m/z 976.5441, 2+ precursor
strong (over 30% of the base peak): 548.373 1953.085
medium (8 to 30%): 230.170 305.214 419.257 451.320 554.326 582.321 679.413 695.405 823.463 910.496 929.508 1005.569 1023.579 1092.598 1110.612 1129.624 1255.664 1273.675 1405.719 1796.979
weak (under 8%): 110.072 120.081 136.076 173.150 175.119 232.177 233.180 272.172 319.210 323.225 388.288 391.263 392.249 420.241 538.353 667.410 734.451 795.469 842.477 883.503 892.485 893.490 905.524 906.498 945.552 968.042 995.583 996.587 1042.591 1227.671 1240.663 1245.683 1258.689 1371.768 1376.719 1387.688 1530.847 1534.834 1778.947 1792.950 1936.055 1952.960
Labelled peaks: 451.320: y1 | 548.373: y2 | 679.413: y3 | 842.477: y4 | 929.508: y5 | 1042.591: y6 | 1129.624: y7 | 419.257: b1 | 582.321: b2 | 695.405: b3 | 823.463: b4 | 910.496: b5 | 1023.579: b6 | 1110.612: b7 | 1273.675: b8 | 1240.663: y8-NH3 | 892.485: b5-H2O | 1005.569: b6-H2O | 1092.598: b7-H2O | 1255.664: b8-H2O | 1387.688: b9-NH3 | 391.263: a1 | 554.326: a2 | 667.410: a3 | 795.469: a4 | 995.583: a6 | 1245.683: a8 | 136.076: imm(Y) | 305.214: cleaved tag | 893.490: b5-H2O isotope | 996.587: a6 isotope
Proposed peptides:
  (tmtpro)-NYIQSLSYMPK(tmtpro) [99%]
Modifications: a TMTpro tag on the N-terminus and a TMTpro tag on K11
Formula: C77[13C]14H144N16[15N]4O24S
Theoretical neutral mass: 1951.0734 Da
Precursor error: +0.1 ppm
Explained intensity: 70%
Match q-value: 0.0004
Residues the ladder does not order: none

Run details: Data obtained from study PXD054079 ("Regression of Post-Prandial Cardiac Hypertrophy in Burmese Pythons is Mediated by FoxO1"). Species: Python bivittatus. The sample: material: heart ventricle tissue; mixed: pooled feeding timepoints (TMT multiplex). The sample was digested using trypsin. MS instrument: Q Exactive HF-X. Processing: isotope clusters collapsed and converted to charge 1; other peaks left as measured.